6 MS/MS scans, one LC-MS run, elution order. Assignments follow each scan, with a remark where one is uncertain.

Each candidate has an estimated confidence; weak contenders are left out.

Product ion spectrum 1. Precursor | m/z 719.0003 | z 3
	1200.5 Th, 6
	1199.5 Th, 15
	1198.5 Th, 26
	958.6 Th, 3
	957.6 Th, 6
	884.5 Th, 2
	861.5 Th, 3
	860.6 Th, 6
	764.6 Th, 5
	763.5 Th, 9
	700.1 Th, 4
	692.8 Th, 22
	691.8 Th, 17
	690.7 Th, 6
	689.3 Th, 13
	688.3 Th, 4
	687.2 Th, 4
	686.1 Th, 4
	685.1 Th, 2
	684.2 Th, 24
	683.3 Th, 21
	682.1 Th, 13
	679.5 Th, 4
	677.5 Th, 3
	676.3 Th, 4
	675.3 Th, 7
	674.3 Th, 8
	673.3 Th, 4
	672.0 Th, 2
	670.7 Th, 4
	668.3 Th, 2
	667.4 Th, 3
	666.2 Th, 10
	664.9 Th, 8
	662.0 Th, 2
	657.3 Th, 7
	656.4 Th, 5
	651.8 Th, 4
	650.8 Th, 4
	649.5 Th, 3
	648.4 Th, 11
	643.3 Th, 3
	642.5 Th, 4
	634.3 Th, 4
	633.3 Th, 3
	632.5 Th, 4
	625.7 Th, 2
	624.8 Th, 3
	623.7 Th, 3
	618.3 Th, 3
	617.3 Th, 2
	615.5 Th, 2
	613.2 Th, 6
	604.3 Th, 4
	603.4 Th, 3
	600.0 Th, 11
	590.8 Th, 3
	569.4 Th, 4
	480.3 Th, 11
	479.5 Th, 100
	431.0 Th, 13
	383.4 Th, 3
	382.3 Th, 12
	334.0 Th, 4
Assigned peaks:
- y7^2, 382.3
- y8^2, 431.0
- y9^2, 479.5
- y5, 569.4
- b10^2, 600.0
- b11^2 or y6-H2O, 648.4
- y6, 666.2
- y6 iso1, 667.4
- b5, 682.1
- y7, 763.5
- y7 iso1, 764.6
- y8, 860.6
- y8 iso1, 861.5
- y9, 957.6
- y9 iso1, 958.6
- b10, 1198.5
- b10 iso1, 1199.5
Candidate: Y(+79.97)STLHTQSAEPPPPPEPAR (weak); or YS(+79.97)TLHTQSAEPPPPPEPAR (very weak); or YSTLHTQS(+79.97)AEPPPPPEPAR (very weak); or YST(+79.97)LHTQSAEPPPPPEPAR (very weak)
Too few site-determining ions to place the modification firmly.
From protein: CD99 antigen-like protein 2 (CD99L2, Q8TCZ2)
Protein's organism: Homo sapiens

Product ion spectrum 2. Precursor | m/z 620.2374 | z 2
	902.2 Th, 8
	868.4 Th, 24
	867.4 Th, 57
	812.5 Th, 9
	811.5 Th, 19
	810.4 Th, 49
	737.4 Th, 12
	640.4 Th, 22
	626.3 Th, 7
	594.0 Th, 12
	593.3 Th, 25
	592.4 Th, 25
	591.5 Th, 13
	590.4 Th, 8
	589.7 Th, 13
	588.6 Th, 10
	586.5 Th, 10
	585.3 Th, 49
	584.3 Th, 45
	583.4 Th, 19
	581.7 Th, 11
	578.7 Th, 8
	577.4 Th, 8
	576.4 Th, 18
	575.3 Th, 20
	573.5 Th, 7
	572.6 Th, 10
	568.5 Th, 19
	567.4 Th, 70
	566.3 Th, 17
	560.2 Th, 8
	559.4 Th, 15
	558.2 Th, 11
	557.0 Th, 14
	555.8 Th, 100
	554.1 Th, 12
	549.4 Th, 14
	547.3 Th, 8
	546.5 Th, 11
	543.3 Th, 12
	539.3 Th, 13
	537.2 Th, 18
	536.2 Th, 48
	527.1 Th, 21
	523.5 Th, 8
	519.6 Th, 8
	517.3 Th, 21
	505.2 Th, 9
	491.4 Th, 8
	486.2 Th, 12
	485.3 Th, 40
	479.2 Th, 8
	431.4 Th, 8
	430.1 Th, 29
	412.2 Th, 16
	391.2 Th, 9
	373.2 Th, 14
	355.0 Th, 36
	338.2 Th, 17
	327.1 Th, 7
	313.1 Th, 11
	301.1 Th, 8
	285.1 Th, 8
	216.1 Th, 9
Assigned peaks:
- y2, 338.2
- b2-H2O, 355.0
- b3-H2O, 412.2
- b3, 430.1
- y3, 485.3
- y3 iso1, 486.2
- b4, 527.1
- y8^2, 555.8
- b5, 640.4
- y6, 810.4
- y6 iso1, 811.5
- y7, 867.4
- y7 iso1, 868.4
Candidate: (+42.01)-SY(+79.97)GPLDM(+15.99)YR (very strong)
Explained intensity: 36%
From protein: Syntaxin-12 (STX12, Q86Y82)
Protein's organism: Homo sapiens

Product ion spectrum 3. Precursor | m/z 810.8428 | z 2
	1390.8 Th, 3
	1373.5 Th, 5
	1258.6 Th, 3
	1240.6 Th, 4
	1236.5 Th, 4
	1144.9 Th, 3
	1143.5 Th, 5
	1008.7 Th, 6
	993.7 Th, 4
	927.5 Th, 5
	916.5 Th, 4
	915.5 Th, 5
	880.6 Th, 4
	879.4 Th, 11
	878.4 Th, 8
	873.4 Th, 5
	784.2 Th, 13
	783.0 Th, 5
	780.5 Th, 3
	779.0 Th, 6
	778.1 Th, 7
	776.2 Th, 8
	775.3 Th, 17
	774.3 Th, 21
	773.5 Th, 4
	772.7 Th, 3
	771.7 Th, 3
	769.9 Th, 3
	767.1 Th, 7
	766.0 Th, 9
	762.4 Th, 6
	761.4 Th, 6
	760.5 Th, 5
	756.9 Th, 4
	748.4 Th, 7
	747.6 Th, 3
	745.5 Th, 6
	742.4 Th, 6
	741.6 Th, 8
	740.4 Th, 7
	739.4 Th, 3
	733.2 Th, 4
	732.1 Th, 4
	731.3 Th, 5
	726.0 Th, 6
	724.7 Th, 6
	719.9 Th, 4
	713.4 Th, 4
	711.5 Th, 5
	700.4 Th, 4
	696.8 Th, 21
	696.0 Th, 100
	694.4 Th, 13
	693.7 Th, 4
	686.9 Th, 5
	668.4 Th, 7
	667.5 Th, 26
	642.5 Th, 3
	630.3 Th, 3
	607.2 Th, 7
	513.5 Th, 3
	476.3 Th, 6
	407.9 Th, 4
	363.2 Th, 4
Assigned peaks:
- y3, 363.2
- y4, 476.3
- y11^2, 667.5
- y6, 694.4
- y12^2, 696.0
- b8, 927.5
- y10, 1236.5
- b11-H2O, 1240.6
- b11, 1258.6
- y12, 1390.8
Candidate: TEGPY(+79.97)GEISMLDTK (very strong)
Explained intensity: 34%
From protein: Supervillin (SVIL, O95425)
Protein's organism: Homo sapiens

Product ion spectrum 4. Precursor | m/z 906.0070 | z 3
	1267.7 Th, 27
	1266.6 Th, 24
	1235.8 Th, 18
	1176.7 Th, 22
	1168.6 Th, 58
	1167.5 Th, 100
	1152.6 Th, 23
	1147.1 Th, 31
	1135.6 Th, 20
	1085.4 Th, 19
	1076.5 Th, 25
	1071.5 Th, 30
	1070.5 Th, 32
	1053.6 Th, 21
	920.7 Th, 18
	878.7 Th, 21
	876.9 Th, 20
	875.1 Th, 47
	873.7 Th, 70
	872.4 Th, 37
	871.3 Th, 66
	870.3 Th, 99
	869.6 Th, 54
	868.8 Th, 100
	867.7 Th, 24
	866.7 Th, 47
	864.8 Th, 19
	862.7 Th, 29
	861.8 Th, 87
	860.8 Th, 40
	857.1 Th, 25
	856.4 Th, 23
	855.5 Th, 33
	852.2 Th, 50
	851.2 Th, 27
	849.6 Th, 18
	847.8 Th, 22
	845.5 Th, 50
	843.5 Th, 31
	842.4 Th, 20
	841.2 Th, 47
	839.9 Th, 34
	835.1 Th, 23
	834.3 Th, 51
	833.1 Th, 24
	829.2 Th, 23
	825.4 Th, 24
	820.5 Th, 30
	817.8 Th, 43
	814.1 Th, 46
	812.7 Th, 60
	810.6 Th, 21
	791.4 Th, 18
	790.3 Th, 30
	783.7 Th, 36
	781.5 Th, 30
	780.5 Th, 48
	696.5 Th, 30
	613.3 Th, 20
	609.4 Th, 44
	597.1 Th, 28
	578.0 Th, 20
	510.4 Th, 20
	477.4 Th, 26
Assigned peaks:
- y5, 477.4
- b6, 613.3
- b7, 780.5
- b7 iso1, 781.5
- y16-H3PO4^2, 847.8
- b16-H2O^2, 855.5
- b16^2, 864.8
- p-H3PO4^3, 873.7
- b10, 1053.6
- y11-H3PO4 or b22-H3PO4^2, 1135.6
- b21-H2O^2, 1147.1
- y21^2, 1152.6
- y23^2, 1266.6
Candidate: ALDISLS(+79.97)SGEEDEGDEEDS(+79.97)TAGTTK (very weak); or ALDISLSS(+79.97)GEEDEGDEEDS(+79.97)TAGTTK (very weak); or ALDISLS(+79.97)S(+79.97)GEEDEGDEEDSTAGTTK (very weak); or ALDIS(+79.97)LSSGEEDEGDEEDS(+79.97)TAGTTK (very weak)
Too few site-determining ions to place the modification firmly.

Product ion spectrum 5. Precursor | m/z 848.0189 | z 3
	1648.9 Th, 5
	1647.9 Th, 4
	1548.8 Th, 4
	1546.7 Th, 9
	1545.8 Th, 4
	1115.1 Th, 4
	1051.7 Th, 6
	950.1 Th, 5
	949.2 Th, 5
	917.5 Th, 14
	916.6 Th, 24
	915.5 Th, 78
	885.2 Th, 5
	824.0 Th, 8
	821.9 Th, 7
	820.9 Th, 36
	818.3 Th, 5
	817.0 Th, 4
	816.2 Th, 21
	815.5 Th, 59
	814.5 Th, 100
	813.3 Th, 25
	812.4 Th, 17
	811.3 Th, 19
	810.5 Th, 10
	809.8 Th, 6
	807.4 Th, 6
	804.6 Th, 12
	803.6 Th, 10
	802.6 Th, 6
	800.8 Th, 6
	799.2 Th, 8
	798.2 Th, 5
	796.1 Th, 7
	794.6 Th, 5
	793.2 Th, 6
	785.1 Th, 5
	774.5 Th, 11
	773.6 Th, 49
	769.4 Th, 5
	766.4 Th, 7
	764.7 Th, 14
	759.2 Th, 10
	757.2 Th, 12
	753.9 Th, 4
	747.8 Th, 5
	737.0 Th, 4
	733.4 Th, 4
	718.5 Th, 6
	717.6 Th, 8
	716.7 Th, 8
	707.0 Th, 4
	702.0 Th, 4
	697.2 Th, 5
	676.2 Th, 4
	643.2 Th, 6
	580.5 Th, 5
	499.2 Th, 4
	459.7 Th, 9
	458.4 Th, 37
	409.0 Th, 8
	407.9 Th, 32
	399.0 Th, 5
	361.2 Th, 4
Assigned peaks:
- b3-H2O, 361.2
- y3, 399.0
- y11-H3PO4^3, 407.9
- b10^2, 499.2
- y12^2, 716.7
- b15-H3PO4^2, 747.8
- y13-H2O^2 or y13-NH3^2, 764.7
- b8-H2O, 766.4
- y13^2, 773.6
- b16-H3PO4^2, 804.6
- y13, 1545.8
Candidate: S(+79.97)PNAYGGGRGLNSS(+79.97)NNSHGRSHR (very weak); or S(+79.97)PNAYGGGRGLNS(+79.97)SNNSHGRSHR (very weak); or S(+79.97)PNAYGGGRGLNSSNNSHGRS(+79.97)HR (very weak); or S(+79.97)PNAY(+79.97)GGGRGLNSSNNSHGRSHR (very weak)
Too few site-determining ions to place the modification firmly.

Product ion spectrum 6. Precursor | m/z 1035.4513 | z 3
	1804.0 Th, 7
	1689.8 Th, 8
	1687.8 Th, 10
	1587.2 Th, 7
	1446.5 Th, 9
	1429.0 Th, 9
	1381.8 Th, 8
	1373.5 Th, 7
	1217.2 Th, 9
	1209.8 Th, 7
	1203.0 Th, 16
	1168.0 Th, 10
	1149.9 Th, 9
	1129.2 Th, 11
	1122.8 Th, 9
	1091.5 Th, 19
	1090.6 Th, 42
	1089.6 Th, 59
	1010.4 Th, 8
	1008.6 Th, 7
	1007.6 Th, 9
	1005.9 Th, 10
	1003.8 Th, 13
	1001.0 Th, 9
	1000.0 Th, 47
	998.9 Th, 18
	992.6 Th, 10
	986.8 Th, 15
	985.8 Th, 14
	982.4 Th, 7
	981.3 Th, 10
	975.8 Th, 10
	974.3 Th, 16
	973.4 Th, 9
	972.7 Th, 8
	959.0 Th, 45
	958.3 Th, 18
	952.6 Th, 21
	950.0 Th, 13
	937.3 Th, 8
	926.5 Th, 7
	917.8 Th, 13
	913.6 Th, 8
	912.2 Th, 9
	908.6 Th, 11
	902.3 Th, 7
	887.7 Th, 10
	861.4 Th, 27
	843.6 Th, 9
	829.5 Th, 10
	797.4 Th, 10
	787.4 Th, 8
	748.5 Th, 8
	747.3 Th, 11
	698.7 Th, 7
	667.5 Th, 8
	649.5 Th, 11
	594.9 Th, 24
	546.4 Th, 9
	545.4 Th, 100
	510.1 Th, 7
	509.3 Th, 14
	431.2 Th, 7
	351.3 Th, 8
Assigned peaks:
- y3-H2O, 351.3
- y7^2, 431.2
- b5-H2O, 509.3
- y9^2, 545.4
- y10^2, 594.9
- y6-H3PO4 or b13-H2O^2, 649.5
- y11-H3PO4^2, 667.5
- y6, 747.3
- y7, 861.4
- b10-H2O, 926.5
- b17-H2O^2, 950.0
- b17^2, 959.0
- y8, 992.6
- y16-H2O^2, 1007.6
- y9, 1089.6
- y9 iso1, 1090.6
- b20^2, 1122.8
- y19^2, 1168.0
- y25^2 or y26-H3PO4^2, 1446.5
Candidate: NVLTVGSVSSEELDENY(+79.97)VPMNPNS(+79.97)PPR (weak); or NVLTVGSVS(+79.97)SEELDENYVPMNPNS(+79.97)PPR (very weak); or NVLTVGS(+79.97)VSSEELDENYVPMNPNS(+79.97)PPR (very weak); or NVLTVGSVSS(+79.97)EELDENYVPMNPNS(+79.97)PPR (very weak)
Too few site-determining ions to place the modification firmly.
From protein: GRB2-associated-binding protein 1 (GAB1, Q13480)
Protein's organism: Homo sapiens

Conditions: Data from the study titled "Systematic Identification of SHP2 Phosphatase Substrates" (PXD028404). The sample is from Homo sapiens. EGF-stimulated HEK293 cells; tryptic digestion; phosphopeptides enriched by PolyMAC after immunoprecipitation, or by PT66 pY antibody plus PolyMAC for global analysis; LC-MS/MS on LTQ Orbitrap Velos; Proteome Discoverer 2.2. Sample conditions: strain: HEK293 SHP2 knockout; material: cells; genotype: SHP2 C459S/D425A substrate-trapping mutant; treatment: EGF; extract: global, PT66 phosphotyrosine antibody and PolyMAC enrichment. The enzyme used for digestion was trypsin. Which instrument and fragmentation? LTQ Orbitrap Velos and CID. Expect fragment mass errors of up to 0.5 m/z.